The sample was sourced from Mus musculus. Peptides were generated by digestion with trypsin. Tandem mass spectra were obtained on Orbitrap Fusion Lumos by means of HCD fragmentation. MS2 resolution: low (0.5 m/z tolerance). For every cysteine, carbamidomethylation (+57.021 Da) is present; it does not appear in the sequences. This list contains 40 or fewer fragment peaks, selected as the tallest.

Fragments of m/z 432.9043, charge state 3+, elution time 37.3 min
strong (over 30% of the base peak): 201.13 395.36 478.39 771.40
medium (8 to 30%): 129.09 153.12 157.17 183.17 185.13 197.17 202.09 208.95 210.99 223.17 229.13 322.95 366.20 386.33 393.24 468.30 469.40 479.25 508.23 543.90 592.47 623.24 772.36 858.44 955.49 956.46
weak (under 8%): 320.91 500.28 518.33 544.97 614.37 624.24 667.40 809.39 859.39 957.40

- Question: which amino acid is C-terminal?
  Lysine, i.e. K.

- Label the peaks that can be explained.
  771.40 -> y6, 386.33 -> y6++, 858.44 -> y7 +S, 955.49 -> y8 +P, 478.39 -> y8++, 543.90 -> y9++ +M, 592.47 -> y10++ +P, 395.36 -> y10+++, 210.99 -> b2 +LP, 623.24 -> b6, 129.09 -> y1-H2O, 469.40 -> y8-H2O++, 508.23 -> b5-H2O, 183.17 -> a2, 624.24 -> b6 iso1, 772.36 -> y6 iso1, 859.39 -> y7 iso1, 956.46 -> y8 iso1

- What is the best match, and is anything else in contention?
  LPMPSPERLEK
Confidence: confident, 99%
Alternatives: nothing close

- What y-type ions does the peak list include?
  y6, y7, y8, y9 and y10.